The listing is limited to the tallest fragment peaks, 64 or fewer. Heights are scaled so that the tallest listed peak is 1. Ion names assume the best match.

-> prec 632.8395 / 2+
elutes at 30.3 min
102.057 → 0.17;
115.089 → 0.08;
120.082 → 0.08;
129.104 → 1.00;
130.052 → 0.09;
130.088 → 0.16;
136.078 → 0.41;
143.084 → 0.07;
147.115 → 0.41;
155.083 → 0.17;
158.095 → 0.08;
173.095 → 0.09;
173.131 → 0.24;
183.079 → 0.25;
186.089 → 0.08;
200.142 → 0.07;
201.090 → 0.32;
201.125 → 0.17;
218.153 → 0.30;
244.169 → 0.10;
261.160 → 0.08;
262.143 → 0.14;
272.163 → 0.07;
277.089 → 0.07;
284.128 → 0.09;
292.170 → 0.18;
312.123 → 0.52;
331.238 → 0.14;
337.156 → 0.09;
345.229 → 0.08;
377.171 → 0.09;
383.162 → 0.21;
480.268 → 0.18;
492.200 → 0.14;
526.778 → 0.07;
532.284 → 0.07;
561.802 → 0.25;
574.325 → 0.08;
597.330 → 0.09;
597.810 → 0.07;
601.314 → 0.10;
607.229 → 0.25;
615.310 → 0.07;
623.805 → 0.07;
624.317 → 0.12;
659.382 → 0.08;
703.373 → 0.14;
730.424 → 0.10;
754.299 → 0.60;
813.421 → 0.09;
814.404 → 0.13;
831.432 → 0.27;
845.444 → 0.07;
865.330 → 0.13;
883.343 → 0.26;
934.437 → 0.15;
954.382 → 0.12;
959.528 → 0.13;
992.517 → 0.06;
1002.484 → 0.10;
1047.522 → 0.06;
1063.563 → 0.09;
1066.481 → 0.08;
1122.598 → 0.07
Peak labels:
129.104  y1-H2O
147.115  y1
136.078  imm(Y)
218.153  y2
831.432  y7
561.802  y9++
480.268  y8++
102.057  imm(E)
201.125  y2-NH3
130.088  y1-NH3
934.437  b8
703.373  y6
331.238  y3
959.528  y8
814.404  y7-NH3
813.421  y7-H2O
574.325  y5
115.089  a2
1122.598  y9
143.084  b2
200.142  y2-H2O
1047.522  b9
Call: AAYKQEQDIAK (0.99)
Mods: none
Elemental formula: C55H89N15O19
Mass error: +14.6 ppm
Intensity explained: 44%
Cleavages seen: 8 of 10
Residues the ladder does not order: Q7-D8

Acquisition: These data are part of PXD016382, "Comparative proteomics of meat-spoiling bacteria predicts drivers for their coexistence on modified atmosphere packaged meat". Conditions of this sample: material: bacterial cells; medium: meat simulation medium; time: exponential growth phase. Protease used: trypsin. Which instrument and fragmentation? Q Exactive HF-X and HCD.